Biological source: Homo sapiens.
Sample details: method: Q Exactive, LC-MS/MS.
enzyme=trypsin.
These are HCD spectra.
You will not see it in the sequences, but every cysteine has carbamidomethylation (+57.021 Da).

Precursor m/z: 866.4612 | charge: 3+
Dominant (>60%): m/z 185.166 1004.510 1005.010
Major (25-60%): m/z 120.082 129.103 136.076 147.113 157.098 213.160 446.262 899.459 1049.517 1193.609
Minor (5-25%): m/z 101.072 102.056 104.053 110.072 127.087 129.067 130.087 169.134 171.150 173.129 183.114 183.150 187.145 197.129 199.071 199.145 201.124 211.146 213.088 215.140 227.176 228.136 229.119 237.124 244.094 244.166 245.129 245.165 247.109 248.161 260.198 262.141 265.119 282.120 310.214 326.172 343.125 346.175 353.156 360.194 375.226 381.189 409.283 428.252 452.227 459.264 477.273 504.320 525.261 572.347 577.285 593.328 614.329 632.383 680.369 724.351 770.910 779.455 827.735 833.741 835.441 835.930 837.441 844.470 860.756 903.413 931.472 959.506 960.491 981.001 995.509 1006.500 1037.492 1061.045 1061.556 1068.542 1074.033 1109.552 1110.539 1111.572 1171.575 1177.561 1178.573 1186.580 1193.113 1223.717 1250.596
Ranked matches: {"LVYTLPLERTNTFPDLFSDLDK": 0.99}
Monoisotopic mass: 2596.3425 Da; Explained intensity: 49%; Bond coverage: 11 of 21; Source protein: ATP-binding cassette sub-family A member 6 (ABCA6, Q8N139); Species: Homo sapiens; Residues the ladder does not order: L1-V2, P6-F13, P14-D15, S18-D19
Peak labels: 102.056 immonium E, 120.082 immonium F, 129.103 y1-H2O, 130.087 y1-NH3, 136.076 immonium Y, 147.113 y1, 185.166 a2, 213.160 b2, 262.141 y2, 326.172 int. PDL, 346.175 int. TFP, 375.226 y3, 459.264 b4-H2O, 477.273 b4, 525.261 y9++, 572.347 b5-H2O, 577.285 y5, 724.351 y6, 837.441 y7, 995.509 y17-H2O++, 1004.510 y17++, 1005.010 y17++ isotope, 1049.517 y9, 1061.045 y18++, 1111.572 y19++, 1178.573 y10-H2O, 1193.113 y20++, 1193.609 y20++ isotope